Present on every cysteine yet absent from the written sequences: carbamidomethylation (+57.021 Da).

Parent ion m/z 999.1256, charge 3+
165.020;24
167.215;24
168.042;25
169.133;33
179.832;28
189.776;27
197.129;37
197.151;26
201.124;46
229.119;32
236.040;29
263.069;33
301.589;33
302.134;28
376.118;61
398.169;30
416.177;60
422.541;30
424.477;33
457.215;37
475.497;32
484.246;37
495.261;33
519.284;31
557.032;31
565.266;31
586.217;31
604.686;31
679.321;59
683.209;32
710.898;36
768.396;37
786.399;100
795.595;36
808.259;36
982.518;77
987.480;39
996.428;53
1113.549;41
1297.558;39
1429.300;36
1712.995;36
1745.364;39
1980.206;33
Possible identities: {"DGKDKELPVMEDIDLSDVDM[Oxidation]DEKTEL": "90%"}
Modifications: oxidation on M20
Elemental formula: C124H203N29O52S2
Monoisotopic mass: 2994.3573 Da
Mass error: -0.8 ppm
Share of listed intensity explained: 37%
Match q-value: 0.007
Source protein: protein disulfide-isomerase (CELE_Y49E10.4, Q9XTU8)
Organism: Caenorhabditis elegans
Explained peaks:
996.428  y8
1297.558  y11
416.177  b4
786.399  b7
982.518  b9
1113.549  b10
679.321  b12 2+
398.169  b4-H2O
768.396  b7-H2O
302.134  int(SDV)
376.118  int(MED)
457.215  int(PVME)

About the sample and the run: The origin of the sample is Caenorhabditis elegans. Sample details: strain: syp-4::ha(ie29); gfp::cosa-1(meIs8); genotype: HA-tagged SYP-4, GFP-tagged COSA-1; material: meiotic nuclei from germline; time: young adult (48 hours after L1); medium: peptone-enriched nematode growth medium with E. coli OP50; treatment: bait: anti-HA antibody (SYP-4::HA); extract: anti-HA immunoprecipitation, in-gel digestion. The digesting enzyme was chymotrypsin.